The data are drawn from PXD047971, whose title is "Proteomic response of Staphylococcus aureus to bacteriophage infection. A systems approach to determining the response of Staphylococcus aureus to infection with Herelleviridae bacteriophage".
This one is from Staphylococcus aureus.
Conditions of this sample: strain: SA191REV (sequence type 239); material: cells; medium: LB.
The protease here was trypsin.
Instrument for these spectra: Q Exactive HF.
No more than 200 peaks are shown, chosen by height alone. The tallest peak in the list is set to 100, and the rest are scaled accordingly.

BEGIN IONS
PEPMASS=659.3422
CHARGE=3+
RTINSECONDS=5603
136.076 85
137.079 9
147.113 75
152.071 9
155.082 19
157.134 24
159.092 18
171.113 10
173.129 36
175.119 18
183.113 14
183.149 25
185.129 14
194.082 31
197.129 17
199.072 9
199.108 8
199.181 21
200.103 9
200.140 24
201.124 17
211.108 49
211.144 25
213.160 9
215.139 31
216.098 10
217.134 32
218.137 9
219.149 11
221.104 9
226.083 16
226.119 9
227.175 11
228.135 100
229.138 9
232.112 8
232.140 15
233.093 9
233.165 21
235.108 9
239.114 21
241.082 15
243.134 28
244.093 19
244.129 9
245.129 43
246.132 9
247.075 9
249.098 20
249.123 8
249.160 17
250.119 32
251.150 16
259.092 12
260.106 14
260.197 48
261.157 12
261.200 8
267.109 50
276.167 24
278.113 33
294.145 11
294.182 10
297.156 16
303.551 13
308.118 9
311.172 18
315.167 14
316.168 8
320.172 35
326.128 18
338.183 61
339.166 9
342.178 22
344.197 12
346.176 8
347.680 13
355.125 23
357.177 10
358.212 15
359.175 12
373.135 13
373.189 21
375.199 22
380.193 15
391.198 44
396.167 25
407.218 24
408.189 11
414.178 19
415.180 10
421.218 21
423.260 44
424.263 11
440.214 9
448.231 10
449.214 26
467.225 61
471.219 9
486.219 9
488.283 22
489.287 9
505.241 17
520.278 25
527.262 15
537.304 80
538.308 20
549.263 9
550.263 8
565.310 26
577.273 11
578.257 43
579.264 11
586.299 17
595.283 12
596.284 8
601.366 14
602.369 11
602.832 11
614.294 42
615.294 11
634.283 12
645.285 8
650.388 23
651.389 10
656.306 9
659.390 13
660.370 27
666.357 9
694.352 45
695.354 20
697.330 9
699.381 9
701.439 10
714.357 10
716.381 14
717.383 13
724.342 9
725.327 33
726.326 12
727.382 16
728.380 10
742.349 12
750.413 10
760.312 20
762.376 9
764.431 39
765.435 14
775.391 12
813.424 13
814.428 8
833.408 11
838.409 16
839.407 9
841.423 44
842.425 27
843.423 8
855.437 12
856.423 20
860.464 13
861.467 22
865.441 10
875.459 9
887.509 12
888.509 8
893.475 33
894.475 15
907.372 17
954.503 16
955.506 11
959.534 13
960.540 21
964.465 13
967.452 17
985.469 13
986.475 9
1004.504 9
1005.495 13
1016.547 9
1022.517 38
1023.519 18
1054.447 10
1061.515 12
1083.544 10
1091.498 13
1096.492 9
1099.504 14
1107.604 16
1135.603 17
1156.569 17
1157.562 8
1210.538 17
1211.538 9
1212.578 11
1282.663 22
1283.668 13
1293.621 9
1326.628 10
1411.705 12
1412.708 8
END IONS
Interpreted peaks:
147.113: y1
260.197: y2
423.260: y3
537.304: y4
650.388: y5
764.431: y6
893.475: y7
1022.517: y8
1135.603: y9
1282.663: y10
1411.705: y11
228.135: b2
315.167: b3
565.310: b5
694.352: b6
347.680: b6 2+
841.423: b7
421.218: b7 2+
954.503: b8
1083.544: b9
1326.628: b11
520.278: y4-NH3
875.459: y7-H2O
1004.504: y8-H2O
1005.495: y8-NH3
211.108: b2-NH3
297.156: b3-H2O
339.166: b6-NH3 2+
200.140: a2
666.357: a6
813.424: a7
320.172: int(SLH-H2O)
338.183: int(SLH)
342.178: int(NIN)
355.125: int(EEN-H2O)
357.177: int(ENI)
373.135: int(EEN)
380.193: int(LHE)
391.198: int(INY)
396.167: int(HEF-H2O)
414.178: int(HEF)
467.225: int(SLHE)
471.219: int(ENIN)
486.219: int(LEEN)
505.241: int(NINY)
527.262: int(LHEF)
136.076: Y immonium
137.079: Y immonium iso1
229.138: b2 iso1
261.200: y2 iso1
415.180: int(HEF) iso1
424.263: y3 iso1
538.308: y4 iso1
651.389: y5 iso1
695.354: b6 iso1
765.435: y6 iso1
814.428: a7 iso1
842.425: b7 iso1
843.423: b7 iso2
894.475: y7 iso1
955.506: b8 iso1
1023.519: y8 iso1
1283.668: y10 iso1
1412.708: y11 iso1
Rank 1: VQSLHEFLEENINYLK [near certain]
Modified residues: none
Calculated mass: 1975.0051 Da
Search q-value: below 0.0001
From protein: Putative pyridoxal phosphate-dependent acyltransferase (SAV0550, P60121)
Location: 2-17
Observed mass: 1975.005 Da
Apparently also in the isolation window: AIVQATTHYQDYELIGR [z=3] - y1 175.119, b2 185.129, y2 232.140, y6 750.413, y7 865.441, y9 1156.569, y10 1293.621